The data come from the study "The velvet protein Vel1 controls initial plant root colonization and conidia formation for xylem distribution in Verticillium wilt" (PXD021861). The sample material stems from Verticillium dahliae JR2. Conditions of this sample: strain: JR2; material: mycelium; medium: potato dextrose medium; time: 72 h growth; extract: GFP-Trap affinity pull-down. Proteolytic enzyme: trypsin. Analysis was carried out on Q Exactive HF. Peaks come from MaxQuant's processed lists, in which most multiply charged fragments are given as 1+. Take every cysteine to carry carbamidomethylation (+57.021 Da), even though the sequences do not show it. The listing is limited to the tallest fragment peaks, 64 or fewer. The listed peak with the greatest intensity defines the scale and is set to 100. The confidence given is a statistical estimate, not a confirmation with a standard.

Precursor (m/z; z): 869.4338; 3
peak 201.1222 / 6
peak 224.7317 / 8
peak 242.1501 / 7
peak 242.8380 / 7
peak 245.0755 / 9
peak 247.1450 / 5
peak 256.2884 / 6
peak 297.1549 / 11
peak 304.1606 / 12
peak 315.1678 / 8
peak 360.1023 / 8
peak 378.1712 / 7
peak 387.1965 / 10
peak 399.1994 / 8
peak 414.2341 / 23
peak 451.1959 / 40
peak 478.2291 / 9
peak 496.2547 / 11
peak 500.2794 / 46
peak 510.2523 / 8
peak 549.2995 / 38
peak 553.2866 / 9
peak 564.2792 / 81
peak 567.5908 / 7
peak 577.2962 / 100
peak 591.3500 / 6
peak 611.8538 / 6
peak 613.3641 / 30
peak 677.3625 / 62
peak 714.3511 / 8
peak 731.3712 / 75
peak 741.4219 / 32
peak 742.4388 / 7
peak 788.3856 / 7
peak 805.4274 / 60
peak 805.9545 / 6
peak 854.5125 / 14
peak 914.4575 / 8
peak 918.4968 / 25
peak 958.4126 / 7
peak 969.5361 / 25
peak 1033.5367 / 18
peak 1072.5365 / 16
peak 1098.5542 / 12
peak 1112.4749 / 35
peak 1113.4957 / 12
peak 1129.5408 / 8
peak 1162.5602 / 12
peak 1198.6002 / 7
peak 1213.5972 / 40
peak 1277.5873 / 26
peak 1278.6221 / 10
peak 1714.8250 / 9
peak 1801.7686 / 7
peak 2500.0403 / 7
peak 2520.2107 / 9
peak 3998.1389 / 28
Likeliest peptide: KADVYPGPPFGSLDEDLQILM[+15.9949]ER
ID confidence: confident
Mods: oxidation on M21
Monoisotopic mass: 2605.2734 Da
Intensity explained: 78%
Bond coverage: 14 of 22
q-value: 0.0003
Source protein: Mitochondrial acidic protein MAM33 (BJF96_g5772, A0A2J8C1J4)
Position in protein: 245-267
Taxon: Verticillium dahliae
Observed mass: 2605.280 Da
Residues whose order the peaks leave open: K1-D3, P6-G7, P8-F10, G11-L13, E22-R23
Fragment assignments: 201.1222 -> internal-SL, 242.1501 -> internal-LQ, 245.0755 -> internal-DE, 297.1549 -> b3-H2O, 304.1606 -> y2, 315.1678 -> b3, 360.1023 -> internal-DED, 387.1965 -> y3-CH4SO, 399.1994 -> internal-GPPF, 414.2341 -> b4, 451.1959 -> y3, 496.2547 -> internal-PGPPF, 500.2794 -> y4-CH4SO, 549.2995 -> a5, 564.2792 -> y4, 577.2962 -> b5, 613.3641 -> y5-CH4SO, 677.3625 -> y5, 714.3511 -> b7-NH3, 731.3712 -> b7, 741.4219 -> y6-CH4SO, 788.3856 -> y6-NH3, 805.4274 -> y6, 854.5125 -> y7-CH4SO, 918.4968 -> y7, 969.5361 -> y8-CH4SO, 1033.5367 -> y8, 1072.5365 -> b10, 1162.5602 -> y9, 1198.6002 -> b12-H2O, 1213.5972 -> y10-CH4SO, 1277.5873 -> y10